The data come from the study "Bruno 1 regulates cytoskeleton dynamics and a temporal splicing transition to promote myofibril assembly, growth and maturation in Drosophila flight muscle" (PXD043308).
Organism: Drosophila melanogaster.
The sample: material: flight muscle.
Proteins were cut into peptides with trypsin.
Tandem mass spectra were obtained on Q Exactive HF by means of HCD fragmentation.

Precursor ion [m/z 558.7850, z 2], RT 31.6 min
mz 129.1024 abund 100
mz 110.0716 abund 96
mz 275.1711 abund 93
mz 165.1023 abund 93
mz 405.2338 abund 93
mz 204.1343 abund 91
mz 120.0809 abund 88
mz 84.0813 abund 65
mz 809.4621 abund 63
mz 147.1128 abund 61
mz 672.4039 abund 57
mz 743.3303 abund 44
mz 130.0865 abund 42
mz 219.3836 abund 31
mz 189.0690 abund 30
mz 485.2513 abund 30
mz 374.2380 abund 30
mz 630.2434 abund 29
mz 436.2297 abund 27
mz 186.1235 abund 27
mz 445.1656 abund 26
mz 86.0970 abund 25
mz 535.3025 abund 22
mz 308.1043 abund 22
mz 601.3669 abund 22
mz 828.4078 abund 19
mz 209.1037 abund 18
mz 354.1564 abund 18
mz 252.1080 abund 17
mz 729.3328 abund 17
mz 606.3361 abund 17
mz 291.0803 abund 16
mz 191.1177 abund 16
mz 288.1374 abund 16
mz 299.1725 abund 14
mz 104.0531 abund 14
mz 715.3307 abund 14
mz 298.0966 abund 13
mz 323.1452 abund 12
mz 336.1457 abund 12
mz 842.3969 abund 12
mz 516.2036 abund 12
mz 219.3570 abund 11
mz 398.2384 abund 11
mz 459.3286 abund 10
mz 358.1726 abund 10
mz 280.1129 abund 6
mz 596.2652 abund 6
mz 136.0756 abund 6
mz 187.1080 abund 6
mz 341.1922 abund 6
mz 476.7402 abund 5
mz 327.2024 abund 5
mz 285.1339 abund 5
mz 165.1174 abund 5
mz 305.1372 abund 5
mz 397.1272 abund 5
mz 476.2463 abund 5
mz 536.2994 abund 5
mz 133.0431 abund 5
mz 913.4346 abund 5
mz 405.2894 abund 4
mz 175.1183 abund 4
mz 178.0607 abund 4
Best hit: FC[Carbamidomethyl]HANIVAGK
Chance of being right: 99%
Also possible: -
Molecular formula: C49H77N15O13S | Intensity explained: 75% | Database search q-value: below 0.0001 | Species: Drosophila melanogaster
Assignments: 147.1128 [y1]; 204.1343 [y2]; 275.1711 [y3]; 374.2380 [y4]; 601.3669 [y6]; 672.4039 [y7]; 809.4621 [y8]; 405.2338 [y8(2+)]; 485.2513 [y9(2+)]; 308.1043 [b2]; 445.1656 [b3]; 516.2036 [b4]; 630.2434 [b5]; 743.3303 [b6]; 842.3969 [b7]; 913.4346 [b8]; 129.1024 [y1-18]; 130.0865 [y1-17]; 186.1235 [y2-18]; 187.1080 [y2-17]; 476.7402 [y9-17(2+)]; 280.1129 [a2]; 715.3307 [a6]; 209.1037 [int HA]; 298.0966 [int C[Carbamidomethyl]H]; 299.1725 [int ANI]; 323.1452 [int HAN]; 327.2024 [int NIV]; 398.2384 [int ANIV]; 436.2297 [int HANI]; 84.0813 [K-17 immonium]; 86.0970 [L/I immonium]; 110.0716 [H immonium]; 120.0809 [F immonium]; 133.0431 [C(cam) immonium]